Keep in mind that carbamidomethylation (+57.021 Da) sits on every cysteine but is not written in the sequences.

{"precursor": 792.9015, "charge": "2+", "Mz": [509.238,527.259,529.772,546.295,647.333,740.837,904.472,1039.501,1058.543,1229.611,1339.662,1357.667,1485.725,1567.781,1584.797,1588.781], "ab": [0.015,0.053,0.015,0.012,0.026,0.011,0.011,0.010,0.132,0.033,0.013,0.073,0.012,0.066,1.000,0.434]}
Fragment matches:
m/z 647.333: y(5)
m/z 904.472: y(7)
m/z 1058.543: y(9)
m/z 529.772: y(9)(2+)
m/z 1229.611: y(11)
m/z 1357.667: y(12)
m/z 1485.725: y(13)
m/z 527.259: b(5)
m/z 1339.662: y(12)-H2O
m/z 1584.797: parent
Leading candidate: VQQGNPGGK[Lactyl]TLEER 85%; none of these 15%
Modified residues: lactylation on K9
Formula: C65H109N21O25
Precursor error: -1.2 ppm
Explained intensity: 71%
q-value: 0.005
Species: Mus musculus
Neutral mass: 1583.788 Da
Residues the ladder does not order: G4-N5, P6-G7, G8-K9, T10-R14

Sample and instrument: This sample is of Mus musculus origin. The sample: material: kidney. Protease used: trypsin. Analysis was carried out on timsTOF Pro. Charge deconvolution was applied to those fragments whose charge was readable.